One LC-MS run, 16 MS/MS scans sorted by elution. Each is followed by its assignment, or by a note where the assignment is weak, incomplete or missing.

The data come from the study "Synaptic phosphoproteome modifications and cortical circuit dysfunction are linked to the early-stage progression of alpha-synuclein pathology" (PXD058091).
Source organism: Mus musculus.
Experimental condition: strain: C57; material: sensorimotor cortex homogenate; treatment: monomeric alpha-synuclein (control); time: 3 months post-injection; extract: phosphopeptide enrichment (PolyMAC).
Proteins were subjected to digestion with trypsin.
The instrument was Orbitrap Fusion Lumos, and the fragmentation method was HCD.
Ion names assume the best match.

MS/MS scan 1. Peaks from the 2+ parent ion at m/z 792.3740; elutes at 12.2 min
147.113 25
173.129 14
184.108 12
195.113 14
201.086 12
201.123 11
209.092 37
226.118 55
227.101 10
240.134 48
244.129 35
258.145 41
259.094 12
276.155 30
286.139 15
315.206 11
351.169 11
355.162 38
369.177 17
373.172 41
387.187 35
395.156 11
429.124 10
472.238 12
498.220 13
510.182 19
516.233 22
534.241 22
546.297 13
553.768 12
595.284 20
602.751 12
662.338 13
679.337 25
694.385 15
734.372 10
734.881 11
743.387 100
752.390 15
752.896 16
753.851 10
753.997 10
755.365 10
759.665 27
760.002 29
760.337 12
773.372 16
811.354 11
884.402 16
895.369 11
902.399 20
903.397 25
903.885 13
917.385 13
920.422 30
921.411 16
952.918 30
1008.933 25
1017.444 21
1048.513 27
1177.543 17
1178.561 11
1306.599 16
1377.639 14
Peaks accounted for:
ion	m/z
y1	147.113
y2-18	258.145
y2	276.155
y3-18	387.187
y4-18	516.233
y4	534.241
y10	1306.599
Peptide call: LYRMGQHYEEEK picked at isotope +1 - 80%; none of these - 20%
Measured neutral mass: 1582.733 Da (M+1 peak)

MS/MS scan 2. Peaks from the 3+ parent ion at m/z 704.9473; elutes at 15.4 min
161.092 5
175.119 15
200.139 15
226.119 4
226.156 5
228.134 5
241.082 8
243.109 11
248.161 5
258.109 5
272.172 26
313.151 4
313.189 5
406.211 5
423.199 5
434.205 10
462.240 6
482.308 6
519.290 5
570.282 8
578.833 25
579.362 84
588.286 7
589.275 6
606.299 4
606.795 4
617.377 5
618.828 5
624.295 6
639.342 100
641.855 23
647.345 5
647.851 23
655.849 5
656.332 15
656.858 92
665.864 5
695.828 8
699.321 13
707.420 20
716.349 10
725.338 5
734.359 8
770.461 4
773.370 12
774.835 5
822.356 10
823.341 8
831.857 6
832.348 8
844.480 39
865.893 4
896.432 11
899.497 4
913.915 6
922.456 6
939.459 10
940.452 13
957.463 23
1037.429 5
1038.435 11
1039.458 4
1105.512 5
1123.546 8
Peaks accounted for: none made
Peptide call: not identified
Measured neutral mass: 2111.820 Da

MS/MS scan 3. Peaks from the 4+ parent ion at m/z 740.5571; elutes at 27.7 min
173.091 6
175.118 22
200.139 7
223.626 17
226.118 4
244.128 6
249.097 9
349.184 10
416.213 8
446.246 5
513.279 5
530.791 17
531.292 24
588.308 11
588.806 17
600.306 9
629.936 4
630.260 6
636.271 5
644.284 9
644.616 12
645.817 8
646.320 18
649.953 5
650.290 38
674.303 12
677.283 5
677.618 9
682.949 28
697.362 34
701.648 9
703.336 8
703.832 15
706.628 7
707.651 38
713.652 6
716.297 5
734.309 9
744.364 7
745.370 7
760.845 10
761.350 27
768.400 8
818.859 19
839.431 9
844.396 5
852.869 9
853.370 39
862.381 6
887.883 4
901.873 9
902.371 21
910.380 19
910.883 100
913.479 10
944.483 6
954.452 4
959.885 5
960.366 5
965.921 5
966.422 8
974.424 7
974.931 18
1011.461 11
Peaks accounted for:
ion	m/z
y1	175.118
b2-17	249.097
y7^2	349.184
y5	513.279
y6	600.306
b6	650.290
y7	697.362
y8	768.400
y9	839.431
y10	954.452
Peptide call: QHTGPEEADRPPSMS(ph)S(ph)HDAAPSGPPSR picked at isotope +1 - 25%; QHTGPEEADRPPS(ph)MS(ph)SHDAAPSGPPSR picked at isotope +1 - 15%; QHTGPEEADRPPS(ph)MSS(ph)HDAAPSGPPSR picked at isotope +1 - 15%; QHT(ph)GPEEADRPPSMS(ph)SHDAAPSGPPSR picked at isotope +1 - 10%; none of these - 35%
Positional isomers that this scan does not fully resolve.
Measured neutral mass: 2958.199 Da (M+1 peak)

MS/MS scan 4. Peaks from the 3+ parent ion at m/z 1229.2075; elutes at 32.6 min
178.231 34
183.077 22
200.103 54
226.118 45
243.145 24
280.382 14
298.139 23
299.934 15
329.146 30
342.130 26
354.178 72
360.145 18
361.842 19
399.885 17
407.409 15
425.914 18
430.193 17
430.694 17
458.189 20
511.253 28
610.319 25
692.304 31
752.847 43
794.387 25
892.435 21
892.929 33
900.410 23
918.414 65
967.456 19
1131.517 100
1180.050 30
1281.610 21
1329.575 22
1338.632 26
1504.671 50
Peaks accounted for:
ion	m/z
b2-17	183.077
b2	200.103
internal PAG	226.118
internal PEA	298.139
b3	329.146
internal PQQ	354.178
a4	430.193
b4	458.189
internal PEAAAA	511.253
y14^2	752.847
y8-18	900.410
y8	918.414
y25-18^2	1329.575
y14	1504.671
Peptide call: AQEETPQQPEAAAAVTT(ph)PVT(ph)PAGHSHPETNSNEK picked at isotope +1 - 20%; AQEET(ph)PQQPEAAAAVTTPVT(ph)PAGHSHPETNSNEK picked at isotope +1 - 20%; AQEET(ph)PQQPEAAAAVTT(ph)PVTPAGHSHPETNSNEK picked at isotope +1 - 5%; AQEETPQQPEAAAAVT(ph)TPVT(ph)PAGHSHPETNSNEK picked at isotope +1 - 5%; none of these - 50%
Positional isomers that this scan does not fully resolve.
Measured neutral mass: 3684.601 Da (M+1 peak)

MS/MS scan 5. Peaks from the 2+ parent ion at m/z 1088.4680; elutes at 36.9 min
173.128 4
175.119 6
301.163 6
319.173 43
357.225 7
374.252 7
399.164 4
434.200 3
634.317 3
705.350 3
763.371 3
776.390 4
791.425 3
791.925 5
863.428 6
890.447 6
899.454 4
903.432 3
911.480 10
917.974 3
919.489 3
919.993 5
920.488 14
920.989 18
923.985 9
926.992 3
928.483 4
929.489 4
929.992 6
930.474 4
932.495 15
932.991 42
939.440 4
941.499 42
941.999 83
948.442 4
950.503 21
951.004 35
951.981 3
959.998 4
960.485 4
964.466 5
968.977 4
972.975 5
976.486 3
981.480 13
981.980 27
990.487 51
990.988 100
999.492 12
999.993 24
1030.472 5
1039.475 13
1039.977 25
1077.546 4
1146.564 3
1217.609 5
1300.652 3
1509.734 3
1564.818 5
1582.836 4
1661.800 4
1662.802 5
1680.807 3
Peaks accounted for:
ion	m/z
a2	173.128
y1	175.119
y3-18	301.163
y3	319.173
b3	357.225
y4	434.200
y6	634.317
y7	705.350
b6-98	763.371
y8	776.390
y9	863.428
y10	964.466
p-98^2	1039.475
p-98^2 13C	1039.977
y11	1077.546
y12-98	1146.564
y13-98	1217.609
Peptide call: LSRS(ph)RT(ph)AS(ph)LTSAASIDGSR - 50%; LS(ph)RS(ph)RTAS(ph)LTSAASIDGSR - 20%; LS(ph)RSRT(ph)AS(ph)LTSAASIDGSR - 15%; none of these - 15%
Positional isomers that this scan does not fully resolve.
From protein: Protein NDRG2 (Ndrg2, Q9QYG0)
Location: 325-343
Protein's organism: Mus musculus
Measured neutral mass: 2174.921 Da

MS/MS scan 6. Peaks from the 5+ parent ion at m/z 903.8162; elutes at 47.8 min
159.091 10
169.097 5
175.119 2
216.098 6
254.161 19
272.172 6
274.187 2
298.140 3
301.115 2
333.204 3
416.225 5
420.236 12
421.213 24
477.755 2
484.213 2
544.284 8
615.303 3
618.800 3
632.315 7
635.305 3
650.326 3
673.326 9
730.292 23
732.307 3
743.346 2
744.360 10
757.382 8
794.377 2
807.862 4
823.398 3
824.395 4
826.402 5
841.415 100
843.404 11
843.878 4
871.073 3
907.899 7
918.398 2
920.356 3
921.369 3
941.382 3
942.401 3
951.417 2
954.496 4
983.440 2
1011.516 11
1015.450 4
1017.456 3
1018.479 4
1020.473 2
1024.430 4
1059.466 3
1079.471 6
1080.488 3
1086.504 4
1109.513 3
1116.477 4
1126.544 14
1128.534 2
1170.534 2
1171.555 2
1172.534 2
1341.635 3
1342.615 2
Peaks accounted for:
ion	m/z
imm W	159.091
internal PA	169.097
y1	175.119
internal NT	216.098
b2	254.161
y2	272.172
internal PAE	298.140
internal GDQ	301.115
b3-18	333.204
y4	416.225
b4-98	420.236
y8^2	421.213
y9^2	477.755
y5	544.284
y12-17^2	618.800
b6-98	632.315
b11^2	635.305
y6	673.326
b6	730.292
b13^2	743.346
y7	744.360
b14^2	807.862
y8-18	823.398
y8-17	824.395
y8	841.415
b8-98	843.404
b16^2	907.899
b8	941.382
b17-18^2	942.401
b17^2	951.417
y9	954.496
y10	1011.516
b18^2	1015.450
b9-18	1024.430
b19^2	1079.471
b10	1170.534
b20^2	1172.534
y25-18^2	1341.635
Peptide call: RPPS(ph)PDPNTKVSEEAESQQWDTSKGDQVSQNGLPAEQGSPR picked at isotope +1 - 90%
Modified residues: phosphorylation on S4
Calculated mass: 4513.0419 Da
Measured neutral mass: 4514.045 Da (M+1 peak)

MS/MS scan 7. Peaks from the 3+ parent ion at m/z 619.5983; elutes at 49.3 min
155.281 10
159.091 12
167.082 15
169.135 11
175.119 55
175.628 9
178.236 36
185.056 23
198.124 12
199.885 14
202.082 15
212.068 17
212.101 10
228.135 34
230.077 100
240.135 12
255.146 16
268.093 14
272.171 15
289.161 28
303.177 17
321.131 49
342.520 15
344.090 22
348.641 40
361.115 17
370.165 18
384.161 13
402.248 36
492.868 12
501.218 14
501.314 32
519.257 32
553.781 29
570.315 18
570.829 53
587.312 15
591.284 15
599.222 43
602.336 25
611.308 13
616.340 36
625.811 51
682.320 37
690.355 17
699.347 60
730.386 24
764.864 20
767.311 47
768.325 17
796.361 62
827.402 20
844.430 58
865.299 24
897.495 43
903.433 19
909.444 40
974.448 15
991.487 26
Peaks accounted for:
ion	m/z
y1	175.119
a2	202.082
b2-18	212.068
b2	230.077
y2	289.161
b3-17	344.090
b3	361.115
y4	519.257
y9-98^2	553.781
y11-98^2	625.811
y5	682.320
y12-98^2	699.347
y13-98^2	764.864
y6	796.361
y7	909.444
Peptide call: DNMFSGS(ph)KINYTENR picked at isotope +1 - 70%; DNMFS(ph)GSKINYTENR picked at isotope +1 - 25%
Positional isomers that this scan does not fully resolve.
Measured neutral mass: 1855.773 Da (M+1 peak)

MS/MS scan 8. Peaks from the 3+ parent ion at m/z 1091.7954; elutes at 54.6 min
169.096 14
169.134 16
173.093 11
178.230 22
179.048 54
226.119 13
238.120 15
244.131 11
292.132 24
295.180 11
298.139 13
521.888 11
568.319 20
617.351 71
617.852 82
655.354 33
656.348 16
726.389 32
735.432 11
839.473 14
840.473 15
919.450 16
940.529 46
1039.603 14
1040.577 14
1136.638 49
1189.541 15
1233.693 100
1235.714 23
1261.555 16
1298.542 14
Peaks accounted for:
ion	m/z
internal PA	169.096
a2	173.093
internal GPA	226.119
b3	298.139
y6	568.319
y13^2	617.351
y13^2 13C	617.852
y7	655.354
y8	726.389
y9	839.473
y9 13C	840.473
y10	940.529
y12	1136.638
y13	1233.693
Peptide call: AEPAS(ph)PDS(ph)PKGSS(ph)ETETEPPVTLASGPAPAR - 20%; AEPAS(ph)PDS(ph)PKGS(ph)SETETEPPVTLASGPAPAR - 20%; AEPAS(ph)PDS(ph)PKGSSET(ph)ETEPPVTLASGPAPAR - 15%; AEPAS(ph)PDS(ph)PKGSSETET(ph)EPPVTLASGPAPAR - 5%; none of these - 40%
Positional isomers that this scan does not fully resolve.
Measured neutral mass: 3272.364 Da

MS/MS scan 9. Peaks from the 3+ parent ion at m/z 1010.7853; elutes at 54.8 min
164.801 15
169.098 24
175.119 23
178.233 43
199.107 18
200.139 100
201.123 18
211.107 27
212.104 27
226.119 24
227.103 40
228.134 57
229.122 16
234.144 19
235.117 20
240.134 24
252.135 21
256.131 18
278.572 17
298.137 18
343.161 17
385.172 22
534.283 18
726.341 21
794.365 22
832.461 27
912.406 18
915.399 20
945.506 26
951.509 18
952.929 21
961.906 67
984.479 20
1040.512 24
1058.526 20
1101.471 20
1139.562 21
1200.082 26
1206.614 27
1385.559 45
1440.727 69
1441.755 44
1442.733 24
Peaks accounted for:
ion	m/z
a2	200.139
b2-17	211.107
b2	228.134
y2	234.144
b3	343.161
y5	534.283
y8	832.461
y12	1206.614
y14	1440.727
Peptide call: NLDSS(ph)PETSSSMSSVPHSSSIANLQTASK picked at isotope +1 - 45%; NLDSSPETSSSMSS(ph)VPHSSSIANLQTASK picked at isotope +1 - 10%; NLDSSPETSSSMS(ph)SVPHSSSIANLQTASK picked at isotope +1 - 10%; NLDS(ph)SPETSSSMSSVPHSSSIANLQTASK picked at isotope +1 - 5%; none of these - 30%
Positional isomers that this scan does not fully resolve.
Measured neutral mass: 3029.334 Da (M+1 peak)

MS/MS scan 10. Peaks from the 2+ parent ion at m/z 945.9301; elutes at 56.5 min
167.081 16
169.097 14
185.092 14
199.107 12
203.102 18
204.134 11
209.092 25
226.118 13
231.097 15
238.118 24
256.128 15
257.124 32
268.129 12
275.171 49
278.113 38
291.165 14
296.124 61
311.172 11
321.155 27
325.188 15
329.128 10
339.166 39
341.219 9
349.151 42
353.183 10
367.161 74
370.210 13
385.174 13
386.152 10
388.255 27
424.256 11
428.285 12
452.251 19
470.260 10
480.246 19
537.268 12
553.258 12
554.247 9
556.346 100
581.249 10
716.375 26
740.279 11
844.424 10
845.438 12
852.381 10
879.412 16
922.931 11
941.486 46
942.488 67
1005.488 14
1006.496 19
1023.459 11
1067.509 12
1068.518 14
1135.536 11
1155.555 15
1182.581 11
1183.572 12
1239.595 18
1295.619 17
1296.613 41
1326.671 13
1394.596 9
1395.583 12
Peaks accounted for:
ion	m/z
a2	199.107
b2-18	209.092
internal PGA	226.118
internal PSA-18	238.118
internal PSA	256.128
y3	275.171
b3-18	296.124
internal AC(cam)P	329.128
b4-18	367.161
b4	385.174
internal PGAC(cam)	386.152
y4	388.255
b5-18	480.246
b6-18	537.268
y6	556.346
y7	716.375
b11-98	852.381
y10	941.486
y16-98	1295.619
Peptide call: EPSALGGGGGS(ph)PGAC(cam)PALGAK - 90%
Modified residues: phosphorylation on S11 and carbamidomethylation on C15
Calculated mass: 1889.8343 Da
From protein: Reticulon-3 (Rtn3, Q9ES97)
Location: 21-41
Protein's organism: Mus musculus
Measured neutral mass: 1889.846 Da

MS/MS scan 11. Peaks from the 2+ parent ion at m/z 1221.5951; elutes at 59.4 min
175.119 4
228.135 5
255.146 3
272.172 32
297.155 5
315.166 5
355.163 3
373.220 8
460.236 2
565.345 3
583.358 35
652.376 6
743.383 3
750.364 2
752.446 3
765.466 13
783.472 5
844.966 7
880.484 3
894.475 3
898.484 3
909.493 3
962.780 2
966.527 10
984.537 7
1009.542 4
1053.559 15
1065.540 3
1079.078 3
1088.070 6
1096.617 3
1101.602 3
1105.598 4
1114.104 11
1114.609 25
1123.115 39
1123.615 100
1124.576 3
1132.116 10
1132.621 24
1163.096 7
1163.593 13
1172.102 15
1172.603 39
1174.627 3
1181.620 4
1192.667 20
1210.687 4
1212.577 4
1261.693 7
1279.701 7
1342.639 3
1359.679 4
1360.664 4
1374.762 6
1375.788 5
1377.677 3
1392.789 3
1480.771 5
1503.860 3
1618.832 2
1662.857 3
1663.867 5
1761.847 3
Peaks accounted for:
ion	m/z
y1	175.119
b2	228.135
y2-17	255.146
y2	272.172
b3-98	297.155
internal GEK	315.166
y3	373.220
y5-18	565.345
y5	583.358
y6-98	652.376
y7-98	765.466
y8-98	880.484
b9-98	966.527
b10-98	1053.559
p-98^2	1172.102
p-98^2 13C	1172.603
y11-98	1192.667
p-17^2	1212.577
y12-98	1279.701
y12-17	1360.664
y12	1377.677
y13-98	1392.789
b14-98	1480.771
Peptide call: VQS(ph)LEGEKLSPKSDIS(ph)PLTPR picked at isotope +1 - 80%; VQSLEGEKLS(ph)PKSDIS(ph)PLTPR picked at isotope +1 - 20%
Positional isomers that this scan does not fully resolve.
From protein: Microtubule-associated protein 1B (Map1b, P14873)
Location: 1766-1786
Protein's organism: Mus musculus
Measured neutral mass: 2441.176 Da (M+1 peak)

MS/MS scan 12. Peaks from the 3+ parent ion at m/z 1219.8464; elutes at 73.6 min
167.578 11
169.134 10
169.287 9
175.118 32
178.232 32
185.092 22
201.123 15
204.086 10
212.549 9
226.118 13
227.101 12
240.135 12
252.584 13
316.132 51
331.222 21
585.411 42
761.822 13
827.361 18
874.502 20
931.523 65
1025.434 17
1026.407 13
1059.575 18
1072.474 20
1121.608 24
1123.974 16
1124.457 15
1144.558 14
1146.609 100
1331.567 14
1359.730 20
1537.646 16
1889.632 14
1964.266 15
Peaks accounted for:
ion	m/z
y1	175.118
b2	201.123
y5	585.411
y8	874.502
y9	931.523
y10	1059.575
y11	1146.609
y13	1359.730
Peptide call: VTKQNS(ph)LN(deam)DEC(cam)C(cam)QS(ph)DLEDNVSQGSSDALLLR picked at isotope +1 - 25%; VTKQN(deam)S(ph)LNDEC(cam)C(cam)QS(ph)DLEDNVSQGSSDALLLR picked at isotope +1 - 25%; VTKQNS(ph)LNDEC(cam)C(cam)QS(ph)DLEDNVSQGSSDALLLR picked at isotope +2 - 15%; VTKQ(deam)NS(ph)LNDEC(cam)C(cam)QS(ph)DLEDNVSQGSSDALLLR picked at isotope +1 - 5%; none of these - 30%
A deamidated peptide is hard to tell from a heavier isotope of the unmodified one.
Measured neutral mass: 3656.517 Da (M+1 peak)

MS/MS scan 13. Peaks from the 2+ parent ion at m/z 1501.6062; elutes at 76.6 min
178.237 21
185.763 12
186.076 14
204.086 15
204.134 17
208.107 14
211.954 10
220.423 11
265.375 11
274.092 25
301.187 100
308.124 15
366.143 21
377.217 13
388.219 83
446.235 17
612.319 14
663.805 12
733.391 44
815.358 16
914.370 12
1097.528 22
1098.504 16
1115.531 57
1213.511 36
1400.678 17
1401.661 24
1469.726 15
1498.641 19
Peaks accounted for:
ion	m/z
y2	204.134
y3	301.187
b3	308.124
y4	388.219
y7	733.391
y11-98	1115.531
y11	1213.511
y14-98	1400.678
y14	1498.641
Peptide call: GYSYFT(ph)GSSPPLS(ph)PSTPS(ph)ESPTFSPGK - 20%; GYSY(ph)FT(ph)GSSPPLSPSTPSES(ph)PTFSPGK - 15%; GYSYFT(ph)GSS(ph)PPLSPSTPS(ph)ESPTFSPGK - 15%; GYSY(ph)FTGSSPPLS(ph)PSTPS(ph)ESPTFSPGK - 15%; none of these - 35%
Positional isomers that this scan does not fully resolve.
Measured neutral mass: 3001.198 Da

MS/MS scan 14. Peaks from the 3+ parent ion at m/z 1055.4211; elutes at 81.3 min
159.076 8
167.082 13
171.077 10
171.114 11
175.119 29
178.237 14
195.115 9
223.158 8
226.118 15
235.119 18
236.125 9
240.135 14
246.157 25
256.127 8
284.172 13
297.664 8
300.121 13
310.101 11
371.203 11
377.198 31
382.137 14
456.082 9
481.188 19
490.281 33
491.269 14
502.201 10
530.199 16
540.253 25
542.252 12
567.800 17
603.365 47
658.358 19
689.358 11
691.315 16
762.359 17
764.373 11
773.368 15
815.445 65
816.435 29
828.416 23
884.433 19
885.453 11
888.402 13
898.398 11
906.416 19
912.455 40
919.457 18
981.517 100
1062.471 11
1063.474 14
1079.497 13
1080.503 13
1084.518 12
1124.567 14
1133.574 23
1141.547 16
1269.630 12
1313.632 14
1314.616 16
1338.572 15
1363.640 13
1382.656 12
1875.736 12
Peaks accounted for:
ion	m/z
internal AV	171.114
y1	175.119
internal PH	235.119
y2	246.157
y3	377.198
b4	481.188
y4	490.281
y9-98^2	491.269
y9^2	540.253
y5	603.365
b7	762.359
y7	815.445
b9-18	888.402
b9	906.416
y9-98	981.517
b11-18	1062.471
b11-18 13C	1063.474
y9	1079.497
y9 13C	1080.503
b13	1338.572
Peptide call: DMPHPLAGSSSEEAVGGDS(ph)T(ph)PS(ph)PDLLMAR - 40%; DMPHPLAGSS(ph)S(ph)EEAVGGDSTPS(ph)PDLLMAR - 10%; DMPHPLAGSS(ph)SEEAVGGDST(ph)PS(ph)PDLLMAR - 5%; DMPHPLAGSSS(ph)EEAVGGDST(ph)PS(ph)PDLLMAR - 5%; none of these - 40%
Positional isomers that this scan does not fully resolve.
Measured neutral mass: 3163.241 Da

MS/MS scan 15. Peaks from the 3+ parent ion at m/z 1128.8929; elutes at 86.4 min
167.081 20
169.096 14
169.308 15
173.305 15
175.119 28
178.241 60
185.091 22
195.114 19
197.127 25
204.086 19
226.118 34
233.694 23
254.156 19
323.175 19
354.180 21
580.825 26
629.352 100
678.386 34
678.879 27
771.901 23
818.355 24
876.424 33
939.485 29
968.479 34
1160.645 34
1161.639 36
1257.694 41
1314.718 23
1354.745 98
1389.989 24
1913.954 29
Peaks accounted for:
ion	m/z
b2	169.096
y1	175.119
internal PGA	226.118
internal PGAQ	354.180
y11^2	580.825
y12^2	629.352
y11	1160.645
y11 13C	1161.639
y12	1257.694
y13	1354.745
Peptide call: APPS(ph)PHIAPSPWGPSSPTGQPPPGAQSSVVIFR picked at isotope +1 - 35%; APPSPHIAPS(ph)PWGPSSPTGQPPPGAQSSVVIFR picked at isotope +1 - 15%; APPSPHIAPSPWGPSS(ph)PTGQPPPGAQSSVVIFR picked at isotope +1 - 5%; none of these - 45%
Positional isomers that this scan does not fully resolve.
Measured neutral mass: 3383.657 Da (M+1 peak)

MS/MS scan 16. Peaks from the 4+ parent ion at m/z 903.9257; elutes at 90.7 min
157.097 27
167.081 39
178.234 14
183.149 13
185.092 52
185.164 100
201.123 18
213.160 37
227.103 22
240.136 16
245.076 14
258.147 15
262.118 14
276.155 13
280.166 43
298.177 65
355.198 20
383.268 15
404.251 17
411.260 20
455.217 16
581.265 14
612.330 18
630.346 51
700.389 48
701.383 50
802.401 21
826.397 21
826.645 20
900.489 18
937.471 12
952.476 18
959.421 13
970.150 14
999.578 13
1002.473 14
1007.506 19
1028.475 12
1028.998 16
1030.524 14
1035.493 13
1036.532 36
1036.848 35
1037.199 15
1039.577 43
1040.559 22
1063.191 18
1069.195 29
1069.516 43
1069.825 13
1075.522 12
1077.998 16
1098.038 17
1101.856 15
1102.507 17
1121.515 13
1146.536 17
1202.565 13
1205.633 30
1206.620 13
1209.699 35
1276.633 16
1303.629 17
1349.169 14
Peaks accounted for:
ion	m/z
a2	185.164
b2	213.160
y2-18	258.147
y2	276.155
internal PEK	355.198
y3	404.251
y5-18	612.330
y5	630.346
y6	701.383
y9	1039.577
b19-18^2	1146.536
b10	1205.633
y11	1303.629
Peptide call: IVPS(ph)LLFNLQHVEEAESRS(ph)PS(ph)PLQAPEKEK - 45%; IVPSLLFNLQHVEEAES(ph)RS(ph)PS(ph)PLQAPEKEK - 25%; IVPS(ph)LLFNLQHVEEAES(ph)RSPS(ph)PLQAPEKEK - 10%; IVPS(ph)LLFNLQHVEEAES(ph)RS(ph)PSPLQAPEKEK - 5%
Positional isomers that this scan does not fully resolve.
From protein: Protein EFR3 homolog B (Efr3b, Q6ZQ18)
Location: 196-225
Protein's organism: Mus musculus
Measured neutral mass: 3611.674 Da